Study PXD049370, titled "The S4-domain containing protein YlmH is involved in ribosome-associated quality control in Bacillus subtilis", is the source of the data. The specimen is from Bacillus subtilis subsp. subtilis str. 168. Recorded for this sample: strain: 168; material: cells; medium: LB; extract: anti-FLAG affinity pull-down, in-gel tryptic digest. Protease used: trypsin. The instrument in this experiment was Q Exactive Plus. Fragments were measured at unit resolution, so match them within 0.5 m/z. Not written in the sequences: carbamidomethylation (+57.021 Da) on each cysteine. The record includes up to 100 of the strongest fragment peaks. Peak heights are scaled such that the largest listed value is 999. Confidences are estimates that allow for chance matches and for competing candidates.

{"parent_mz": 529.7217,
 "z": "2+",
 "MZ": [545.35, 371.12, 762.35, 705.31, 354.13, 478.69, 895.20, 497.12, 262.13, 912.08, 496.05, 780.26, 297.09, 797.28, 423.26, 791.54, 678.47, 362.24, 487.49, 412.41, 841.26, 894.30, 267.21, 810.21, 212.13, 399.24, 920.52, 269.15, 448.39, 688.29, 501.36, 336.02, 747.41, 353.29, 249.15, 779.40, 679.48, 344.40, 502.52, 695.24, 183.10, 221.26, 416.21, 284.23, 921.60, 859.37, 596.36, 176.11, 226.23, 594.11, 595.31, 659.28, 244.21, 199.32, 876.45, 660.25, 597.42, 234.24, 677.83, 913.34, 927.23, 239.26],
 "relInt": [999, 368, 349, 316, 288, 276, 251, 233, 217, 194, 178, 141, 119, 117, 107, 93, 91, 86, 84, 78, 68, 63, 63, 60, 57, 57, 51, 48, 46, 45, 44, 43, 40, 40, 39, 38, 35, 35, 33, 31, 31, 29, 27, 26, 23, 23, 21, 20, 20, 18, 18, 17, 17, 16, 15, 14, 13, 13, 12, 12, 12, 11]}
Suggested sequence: (fo)-GPNGCPWDK [85%]; alternatively anything else [15%]
Modifications: formylation on the N-terminus; Elemental formula: C45H63N13O15S; Calculated monoisotopic mass: 1057.4287 Da; Precursor error: +0.1 ppm; Matched intensity: 58%; Taxon: Bacillus subtilis; Precursor neutral mass: 1057.429 Da
Fragment annotation: 183.10 is b2, 262.13 is y2, 269.15 is a3, 297.09 is b3, 336.02 is b4-H2O, 353.29 is y5(2+), 354.13 is b4, 487.49 is y8(2+), 497.12 is b5-NH3, 545.35 is y4, 688.29 is y5-NH3, 705.31 is y5, 762.35 is y6, 779.40 is b7-H2O, 780.26 is b7-NH3, 797.28 is b7, 859.37 is y7-NH3, 894.30 is b8-H2O, 895.20 is b8-NH3